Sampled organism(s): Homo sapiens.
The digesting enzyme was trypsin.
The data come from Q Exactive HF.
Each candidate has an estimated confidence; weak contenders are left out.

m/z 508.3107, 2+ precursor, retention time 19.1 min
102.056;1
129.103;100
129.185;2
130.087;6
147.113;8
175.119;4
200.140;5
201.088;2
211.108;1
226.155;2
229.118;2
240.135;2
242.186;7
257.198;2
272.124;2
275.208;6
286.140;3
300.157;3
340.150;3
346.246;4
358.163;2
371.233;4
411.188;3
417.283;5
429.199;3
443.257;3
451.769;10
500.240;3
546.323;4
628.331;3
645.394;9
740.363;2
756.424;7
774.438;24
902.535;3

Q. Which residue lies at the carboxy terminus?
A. K = lysine.

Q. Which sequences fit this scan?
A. LKEVEAAKK
Confidence: 0.99

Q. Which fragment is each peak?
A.
y1-H2O	129.10
y7	774.44
y8^2	451.77
y6	645.39
y1	147.11
y7-H2O	756.42
b2	242.19
y2	275.21
y1-NH3	130.09
y4	417.28
y5	546.32
y3	346.25
b3	371.23
y8	902.54
int EVEA	429.20
y8-NH3^2	443.26
int EVE-H2O	340.15
int VEA	300.16
int EVE	358.16
int EAA	272.12
y2-H2O	257.20
immonium E	102.06

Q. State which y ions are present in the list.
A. y1, y2, y3, y4, y5, y6, y7 and y8.

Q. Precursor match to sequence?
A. Compared with the calculated m/z (508.3109), the error amounts to -0.5 ppm.

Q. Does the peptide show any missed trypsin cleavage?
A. 2 left uncut: after K2 and K8.

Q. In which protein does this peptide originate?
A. Protein kinase C and casein kinase substrate in neurons protein 2 (PACSIN2, Q9UNF0), residues 149 to 157.